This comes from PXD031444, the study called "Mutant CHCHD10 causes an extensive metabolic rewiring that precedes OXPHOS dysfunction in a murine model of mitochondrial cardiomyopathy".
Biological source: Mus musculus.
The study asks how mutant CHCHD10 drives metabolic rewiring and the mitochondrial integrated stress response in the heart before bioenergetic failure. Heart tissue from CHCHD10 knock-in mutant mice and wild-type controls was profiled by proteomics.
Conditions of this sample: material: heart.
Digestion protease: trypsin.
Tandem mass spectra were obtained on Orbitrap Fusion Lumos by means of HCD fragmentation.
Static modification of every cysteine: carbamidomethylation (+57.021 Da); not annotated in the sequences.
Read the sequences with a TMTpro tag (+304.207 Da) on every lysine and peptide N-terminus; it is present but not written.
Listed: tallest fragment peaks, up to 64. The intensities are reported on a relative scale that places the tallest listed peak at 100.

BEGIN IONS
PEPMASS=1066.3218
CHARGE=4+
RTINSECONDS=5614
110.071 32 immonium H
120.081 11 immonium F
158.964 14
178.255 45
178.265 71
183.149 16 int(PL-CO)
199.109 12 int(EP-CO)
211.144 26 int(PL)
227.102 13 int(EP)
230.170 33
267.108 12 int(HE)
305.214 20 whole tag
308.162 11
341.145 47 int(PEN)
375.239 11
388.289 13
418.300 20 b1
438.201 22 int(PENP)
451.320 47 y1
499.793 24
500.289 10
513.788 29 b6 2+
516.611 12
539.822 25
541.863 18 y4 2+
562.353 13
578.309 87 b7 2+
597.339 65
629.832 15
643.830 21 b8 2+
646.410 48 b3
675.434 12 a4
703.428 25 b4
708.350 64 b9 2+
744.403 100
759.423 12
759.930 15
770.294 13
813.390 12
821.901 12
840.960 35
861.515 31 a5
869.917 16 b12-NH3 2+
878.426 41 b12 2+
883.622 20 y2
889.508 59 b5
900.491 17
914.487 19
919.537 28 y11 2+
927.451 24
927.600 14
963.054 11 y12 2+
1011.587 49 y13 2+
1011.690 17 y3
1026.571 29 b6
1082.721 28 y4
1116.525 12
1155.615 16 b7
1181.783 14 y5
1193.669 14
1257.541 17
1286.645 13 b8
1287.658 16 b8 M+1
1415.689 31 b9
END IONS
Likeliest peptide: ILDGWHEMEPENPLFQPSPSMNNLVAQKK (0.99)
Formula: C173[13C]21H304N42[15N]6O54S2
Calculated mass: 4261.2486 Da
Precursor error: +2.2 ppm
Intensity explained: 60%
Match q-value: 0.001
From protein: Hydroxyacyl-coenzyme A dehydrogenase, mitochondrial (Hadh, Q61425)
Taxon: Mus musculus
Specificity: one end was not made by the enzyme
Order taken from the database: L2-D3, P10-N12, P13-Q16, P19-L24